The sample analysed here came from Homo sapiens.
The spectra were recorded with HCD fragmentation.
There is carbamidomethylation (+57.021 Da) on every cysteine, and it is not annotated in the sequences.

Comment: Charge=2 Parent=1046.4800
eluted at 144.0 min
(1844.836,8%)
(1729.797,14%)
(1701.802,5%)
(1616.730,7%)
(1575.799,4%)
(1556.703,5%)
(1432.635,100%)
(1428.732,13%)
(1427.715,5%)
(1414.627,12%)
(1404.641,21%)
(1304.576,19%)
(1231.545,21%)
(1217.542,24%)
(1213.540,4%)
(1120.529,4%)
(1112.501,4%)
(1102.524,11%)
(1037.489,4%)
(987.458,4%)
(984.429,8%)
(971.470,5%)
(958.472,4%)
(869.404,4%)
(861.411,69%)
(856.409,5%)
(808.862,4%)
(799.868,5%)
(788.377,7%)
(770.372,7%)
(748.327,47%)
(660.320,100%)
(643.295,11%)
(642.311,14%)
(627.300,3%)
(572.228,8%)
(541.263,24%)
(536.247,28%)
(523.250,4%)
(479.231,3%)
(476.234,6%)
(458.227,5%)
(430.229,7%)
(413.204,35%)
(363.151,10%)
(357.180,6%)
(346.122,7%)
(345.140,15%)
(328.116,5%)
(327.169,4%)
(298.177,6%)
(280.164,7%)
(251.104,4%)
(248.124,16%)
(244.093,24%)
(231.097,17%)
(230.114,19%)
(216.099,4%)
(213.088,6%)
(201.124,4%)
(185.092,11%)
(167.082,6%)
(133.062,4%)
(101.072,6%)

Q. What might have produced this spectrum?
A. {"DYTRPDLPSGDSQPSLDQT": 0.99}

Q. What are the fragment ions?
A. 101.072 [Q immonium]; 167.082 [PS-H2O internal]; 185.092 [PS internal]; 201.124 [SL internal]; 213.088 [PD internal]; 216.099 [SQ internal]; 230.114 [y2-H2O]; 231.097 [y2-NH3]; 244.093 [DQ internal]; 248.124 [y2]; 251.104 [a2]; 280.164 [LPS-H2O internal]; 298.177 [LPS internal]; 345.140 [y3-H2O]; 346.122 [y3-NH3]; 357.180 [LDQ internal]; 363.151 [y3]; 413.204 [DLPS internal]; 458.227 [y4-H2O]; 476.234 [y4]; 523.250 [b9^2]; 536.247 [b4]; 541.263 [PSLDQ internal]; 572.228 [PSGDSQ internal]; 642.311 [y6-H2O]; 643.295 [y6-NH3]; 660.320 [y6]; 748.327 [b6]; 770.372 [y7-H2O]; 788.377 [y7]; 799.868 [b15-H2O^2]; 808.862 [b15^2]; 856.409 [b16-H2O^2]; 861.411 [b7]; 958.472 [b8]; 1102.524 [b10]; 1213.540 [y12-H2O]; 1217.542 [b11]; 1231.545 [y12]; 1304.576 [b12]; 1404.641 [a13]; 1414.627 [b13-H2O]; 1432.635 [b13]; 1556.703 [y15]; 1616.730 [b15]; 1701.802 [a16]; 1729.797 [b16]; 1844.836 [b17]

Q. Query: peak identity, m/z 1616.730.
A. The peak at m/z 1616.730 is the ion b15, which here means the first 15 residues (DYTRPDLPSGDSQPS), charge 1+.

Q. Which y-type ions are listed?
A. y2, y3, y4, y6, y7, y12 and y15.

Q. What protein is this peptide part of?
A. Polypyrimidine tract-binding protein 1 (PTBP1, P26599), residues 274 to 292.

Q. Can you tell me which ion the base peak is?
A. m/z 660.320 corresponds to y6, i.e. the last 6 residues (PSLDQT), charge 1+.